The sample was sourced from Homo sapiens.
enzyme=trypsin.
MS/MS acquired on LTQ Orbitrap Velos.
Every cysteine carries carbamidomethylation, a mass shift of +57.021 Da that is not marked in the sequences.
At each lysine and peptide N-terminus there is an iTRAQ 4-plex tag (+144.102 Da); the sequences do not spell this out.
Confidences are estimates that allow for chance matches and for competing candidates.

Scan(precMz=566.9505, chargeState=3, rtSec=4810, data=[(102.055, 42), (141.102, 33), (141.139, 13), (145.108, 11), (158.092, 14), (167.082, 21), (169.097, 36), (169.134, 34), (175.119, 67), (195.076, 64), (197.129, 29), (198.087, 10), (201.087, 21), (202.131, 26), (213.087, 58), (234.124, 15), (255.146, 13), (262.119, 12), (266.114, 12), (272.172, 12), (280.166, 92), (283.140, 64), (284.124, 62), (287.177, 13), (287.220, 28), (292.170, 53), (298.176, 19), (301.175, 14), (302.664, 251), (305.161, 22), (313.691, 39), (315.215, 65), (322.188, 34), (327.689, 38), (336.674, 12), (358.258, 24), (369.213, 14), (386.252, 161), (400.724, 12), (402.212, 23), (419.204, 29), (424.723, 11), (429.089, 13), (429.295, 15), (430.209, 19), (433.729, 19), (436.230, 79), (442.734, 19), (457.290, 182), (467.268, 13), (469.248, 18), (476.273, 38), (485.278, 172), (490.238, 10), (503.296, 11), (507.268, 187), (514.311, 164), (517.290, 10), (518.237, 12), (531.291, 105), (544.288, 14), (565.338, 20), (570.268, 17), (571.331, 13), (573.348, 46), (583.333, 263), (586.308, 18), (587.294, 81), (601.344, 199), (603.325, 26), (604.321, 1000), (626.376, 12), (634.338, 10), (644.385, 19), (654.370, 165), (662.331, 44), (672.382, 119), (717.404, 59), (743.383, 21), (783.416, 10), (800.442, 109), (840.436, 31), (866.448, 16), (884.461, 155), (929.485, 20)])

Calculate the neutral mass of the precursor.
Subtract 1.00728 from the m/z and multiply the result by 3: 1697.830 Da.

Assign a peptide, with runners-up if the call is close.
GLAAGSAET(+79.97)LPANFR
Estimated probability: 0.95
Runners-up: GLAAGS(+79.97)AETLPANFR (confidence 0.05)

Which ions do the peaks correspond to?
102.055 is immonium E; 141.102 is internal-PA-CO; 145.108 is intact tag; 158.092 is y1-NH3; 169.097 is internal-PA; 175.119 is y1; 201.087 is internal-AE; 202.131 is b1; 234.124 is internal-NF-CO; 262.119 is internal-NF; 283.140 is internal-PAN; 287.220 is a2; 302.664 is y5++; 305.161 is y2-NH3; 315.215 is b2; 322.188 is y2; 358.258 is a3; 386.252 is b3; 400.724 is y7-H3PO4++; 419.204 is y3-NH3; 429.295 is a4; 430.209 is internal-PANF; 436.230 is y3; 457.290 is b4; 490.238 is y4-NH3; 507.268 is y4; 514.311 is b5; 573.348 is a6; 583.333 is b6-H2O; 587.294 is y5-NH3; 601.344 is b6; 604.321 is y5; 644.385 is a7; 654.370 is b7-H2O; 672.382 is b7; 717.404 is y6; 783.416 is b8-H2O; 800.442 is y7-H3PO4; 884.461 is b9-H3PO4; 929.485 is y8-H3PO4

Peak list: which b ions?
b1, b2, b3, b4, b5, b6 and b7.

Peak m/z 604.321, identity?
m/z 604.321 represents y5, namely the last 5 residues (PANFR), charge 1+.

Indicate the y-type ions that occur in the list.
y1, y2, y3, y4, y5 and y6.